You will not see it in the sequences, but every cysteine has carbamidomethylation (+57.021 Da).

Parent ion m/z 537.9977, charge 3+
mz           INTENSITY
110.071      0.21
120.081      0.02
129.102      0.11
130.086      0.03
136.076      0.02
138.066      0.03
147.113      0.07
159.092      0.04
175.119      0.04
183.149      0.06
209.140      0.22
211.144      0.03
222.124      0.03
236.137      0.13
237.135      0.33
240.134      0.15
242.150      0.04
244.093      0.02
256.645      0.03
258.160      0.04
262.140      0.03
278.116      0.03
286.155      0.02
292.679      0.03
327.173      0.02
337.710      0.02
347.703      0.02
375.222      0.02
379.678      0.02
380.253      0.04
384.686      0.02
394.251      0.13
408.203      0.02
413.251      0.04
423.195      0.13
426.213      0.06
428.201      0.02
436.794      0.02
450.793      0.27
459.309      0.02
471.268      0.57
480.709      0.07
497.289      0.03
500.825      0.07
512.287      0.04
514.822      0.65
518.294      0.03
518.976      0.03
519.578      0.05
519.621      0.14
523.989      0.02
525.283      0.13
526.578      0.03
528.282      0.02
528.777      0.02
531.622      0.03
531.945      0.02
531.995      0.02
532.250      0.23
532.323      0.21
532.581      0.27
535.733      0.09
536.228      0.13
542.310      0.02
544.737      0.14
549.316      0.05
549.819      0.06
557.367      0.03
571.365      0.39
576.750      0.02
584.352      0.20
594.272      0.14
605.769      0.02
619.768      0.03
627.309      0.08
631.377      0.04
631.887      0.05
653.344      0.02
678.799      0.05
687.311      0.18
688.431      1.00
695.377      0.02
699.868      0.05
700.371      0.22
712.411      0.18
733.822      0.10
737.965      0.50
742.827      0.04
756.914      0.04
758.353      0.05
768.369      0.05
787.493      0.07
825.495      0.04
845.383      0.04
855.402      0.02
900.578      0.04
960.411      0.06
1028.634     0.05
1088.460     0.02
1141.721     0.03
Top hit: HVIRPAILQLPQAR
Probability: 99%
Mods: none
Peak labels: y1 at 175.119, y4 at 471.268, y4(2+) at 236.137, y5 at 584.352, y5(2+) at 292.679, y6 at 712.411, y7 at 825.495, y7(2+) at 413.251, y11(2+) at 631.887, y12(2+) at 688.431, y13(2+) at 737.965, b2 at 237.135, b6(2+) at 337.710, b7 at 787.493, b7(2+) at 394.251, b8 at 900.578, b8(2+) at 450.793, b9 at 1028.634, b9(2+) at 514.822, b10 at 1141.721, b10(2+) at 571.365, y6-NH3 at 695.377, a2 at 209.140, prec-H2O(3+) at 531.995, prec-NH3(3+) at 532.323, internal-LP-CO at 183.149, internal-LP at 211.144, internal-LQ at 242.150, immonium H at 110.071

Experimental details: Recorded for this sample: run type: standard. Fragmentation method: HCD. No biological sample was used; the peptides were synthesised.